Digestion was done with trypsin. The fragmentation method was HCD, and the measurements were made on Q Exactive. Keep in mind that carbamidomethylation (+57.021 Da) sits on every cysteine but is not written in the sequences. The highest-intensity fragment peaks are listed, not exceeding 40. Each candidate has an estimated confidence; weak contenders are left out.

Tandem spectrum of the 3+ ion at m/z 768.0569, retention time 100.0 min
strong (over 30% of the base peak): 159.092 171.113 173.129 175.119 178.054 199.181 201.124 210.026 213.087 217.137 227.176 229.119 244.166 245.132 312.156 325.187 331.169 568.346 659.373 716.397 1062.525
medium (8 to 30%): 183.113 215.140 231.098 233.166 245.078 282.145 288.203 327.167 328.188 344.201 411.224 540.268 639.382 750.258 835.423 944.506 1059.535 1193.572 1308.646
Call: ETVVEVPTTTWDDIGGLENVK
How sure: highly likely
Modifications: none
Calculated mass: 2301.1376 Da
Matched intensity: 29%
Backbone bonds with an ion: 5 of 20
Observed mass: 2301.149 Da
Fragment annotation: imm. W (159.092), b2-18 (213.087), b2 (231.098), b3-18 (312.156), int. VVE (328.188), b4-18 (411.224), b5-18 (540.268), y6 (659.373), y7 (716.397), y9 (944.506), y10 (1059.535)